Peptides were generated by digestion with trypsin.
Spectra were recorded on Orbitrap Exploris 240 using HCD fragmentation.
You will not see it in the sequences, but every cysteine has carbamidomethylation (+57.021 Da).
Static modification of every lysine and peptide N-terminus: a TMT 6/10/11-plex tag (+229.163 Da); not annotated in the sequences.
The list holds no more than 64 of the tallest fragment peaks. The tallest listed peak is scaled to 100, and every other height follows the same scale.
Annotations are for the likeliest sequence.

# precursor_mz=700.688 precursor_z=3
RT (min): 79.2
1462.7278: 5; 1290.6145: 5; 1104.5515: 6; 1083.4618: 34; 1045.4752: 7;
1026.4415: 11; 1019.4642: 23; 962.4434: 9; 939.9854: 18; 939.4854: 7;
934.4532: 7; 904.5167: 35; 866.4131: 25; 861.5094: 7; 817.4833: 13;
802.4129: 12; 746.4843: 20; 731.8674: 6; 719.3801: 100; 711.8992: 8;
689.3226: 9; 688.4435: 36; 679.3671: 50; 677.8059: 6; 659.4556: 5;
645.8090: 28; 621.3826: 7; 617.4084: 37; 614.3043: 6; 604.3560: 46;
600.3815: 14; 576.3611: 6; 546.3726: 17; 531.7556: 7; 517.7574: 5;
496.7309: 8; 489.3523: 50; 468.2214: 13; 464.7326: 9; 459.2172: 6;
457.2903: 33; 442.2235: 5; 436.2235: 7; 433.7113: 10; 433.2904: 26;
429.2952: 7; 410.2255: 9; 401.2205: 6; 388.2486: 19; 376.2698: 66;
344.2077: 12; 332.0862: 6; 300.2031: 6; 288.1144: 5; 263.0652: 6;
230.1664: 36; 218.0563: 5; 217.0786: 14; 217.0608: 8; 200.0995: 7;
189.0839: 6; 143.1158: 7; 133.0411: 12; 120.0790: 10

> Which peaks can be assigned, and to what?
376.2698 (y1); 489.3523 (y2); 617.4084 (y3); 688.4435 (y4); 817.4833 (y5); 904.5167 (y6); 344.2077 (b1); 457.2903 (b2); 604.3560 (b3); 719.3801 (b4); 866.4131 (b5); 1026.4415 (b6); 1083.4618 (b7); 600.3815 (y3-NH3); 802.4129 (b5-CH4SO); 962.4434 (b6-CH4SO); 1019.4642 (b7-CH4SO); 429.2952 (a2); 576.3611 (a3); 189.0839 (int SE-CO); 200.0995 (int AQ); 217.0786 (int SE); 218.0563 (int CG); 263.0652 (int DM(+15.99)); 288.1144 (int SEA); 442.2235 (int EAQL); 120.0790 (imm F); 133.0411 (imm C(cam)); 230.1664 (intact tag)

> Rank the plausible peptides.
NLFDM(+15.99)CGISEAQLK (confidence 99%)

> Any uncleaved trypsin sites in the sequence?
None.

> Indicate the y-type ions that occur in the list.
y1, y2, y3, y4, y5 and y6.

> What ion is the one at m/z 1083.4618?
At m/z 1083.4618: b7, corresponding to the first 7 residues (NLFDMCG), charge 1+.